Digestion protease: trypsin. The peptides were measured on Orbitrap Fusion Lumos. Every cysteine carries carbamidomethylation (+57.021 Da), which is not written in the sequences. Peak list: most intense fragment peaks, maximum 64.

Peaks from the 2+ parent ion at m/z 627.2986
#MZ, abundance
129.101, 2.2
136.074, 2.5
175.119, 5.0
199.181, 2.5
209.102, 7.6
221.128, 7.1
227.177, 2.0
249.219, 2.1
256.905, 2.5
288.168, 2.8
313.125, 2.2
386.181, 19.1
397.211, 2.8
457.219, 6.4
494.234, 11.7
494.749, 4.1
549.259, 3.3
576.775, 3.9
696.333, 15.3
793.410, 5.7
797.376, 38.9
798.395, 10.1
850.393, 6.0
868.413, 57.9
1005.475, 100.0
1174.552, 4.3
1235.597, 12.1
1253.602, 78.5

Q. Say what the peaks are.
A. y1 +R = 175.119, y5 = 549.259, y6 +F = 696.333, y7 +T = 797.376, y8 +A = 868.413, y9 +H = 1005.475, y10(2+) +F = 576.775, b3 +TFH = 386.181, b4 +A = 457.219, y9-H2O(2+) = 494.234, a2 = 221.128, internal-HA = 209.102

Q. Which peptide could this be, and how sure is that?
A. TFHATFSTADR (confidence 99%)

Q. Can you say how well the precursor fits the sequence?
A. From the calculated m/z, 627.2991, an error of -0.8 ppm follows.

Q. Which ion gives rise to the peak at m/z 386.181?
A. m/z 386.181: b3, the first 3 residues (TFH), charge 1+.